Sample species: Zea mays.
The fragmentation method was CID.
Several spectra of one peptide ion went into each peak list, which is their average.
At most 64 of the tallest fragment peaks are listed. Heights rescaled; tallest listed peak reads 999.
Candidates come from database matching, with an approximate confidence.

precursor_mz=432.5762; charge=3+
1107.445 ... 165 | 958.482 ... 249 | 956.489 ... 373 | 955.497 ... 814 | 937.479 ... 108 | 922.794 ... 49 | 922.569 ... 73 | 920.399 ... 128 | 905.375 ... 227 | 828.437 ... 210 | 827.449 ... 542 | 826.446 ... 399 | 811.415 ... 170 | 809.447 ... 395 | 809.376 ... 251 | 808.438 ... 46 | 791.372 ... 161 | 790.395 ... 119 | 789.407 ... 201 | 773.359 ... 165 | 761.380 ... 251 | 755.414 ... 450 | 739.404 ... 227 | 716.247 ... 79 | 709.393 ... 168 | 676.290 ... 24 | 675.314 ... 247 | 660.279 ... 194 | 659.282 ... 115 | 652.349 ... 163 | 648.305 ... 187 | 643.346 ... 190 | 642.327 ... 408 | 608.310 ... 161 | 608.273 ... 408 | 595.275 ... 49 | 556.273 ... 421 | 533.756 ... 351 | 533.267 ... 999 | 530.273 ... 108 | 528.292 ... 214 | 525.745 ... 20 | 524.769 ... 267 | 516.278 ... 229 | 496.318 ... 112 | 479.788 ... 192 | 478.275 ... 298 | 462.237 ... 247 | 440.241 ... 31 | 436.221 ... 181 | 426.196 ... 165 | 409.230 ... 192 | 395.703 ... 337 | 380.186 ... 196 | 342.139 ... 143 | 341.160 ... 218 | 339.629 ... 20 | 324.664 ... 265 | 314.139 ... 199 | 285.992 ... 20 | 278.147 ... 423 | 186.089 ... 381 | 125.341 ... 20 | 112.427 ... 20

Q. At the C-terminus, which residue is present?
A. The residue is lysine (K).

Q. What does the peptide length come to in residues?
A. The peptide has 11 residues.

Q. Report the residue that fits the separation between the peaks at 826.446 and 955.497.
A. The interval measures 129.051 and matches glutamate (E), residue mass 129.043.

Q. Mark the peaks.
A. y2 = 278.147, y4 = 528.292, y5 = 642.327, y6 = 755.414, y7 = 826.446, y8 = 955.497, y7-NH3 = 809.447, y8-H2O = 937.479, y9-H2O²⁺ = 533.267, y9-NH3²⁺ = 533.756, internal-ALNH = 436.221, internal-LNHL = 478.275, y8 13C = 956.489

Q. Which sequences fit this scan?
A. LVQEALNHLMK
Conf.: 99%

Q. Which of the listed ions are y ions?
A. y2, y4, y5, y6, y7 and y8.

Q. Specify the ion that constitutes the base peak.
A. m/z 533.267 is assigned as y9-H2O²⁺, that is, the last 9 residues (QEALNHLMK), charge 2+ after loss of water.

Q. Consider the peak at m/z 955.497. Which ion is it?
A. The ion at m/z 955.497 is y8, corresponding to the last 8 residues (EALNHLMK), charge 1+.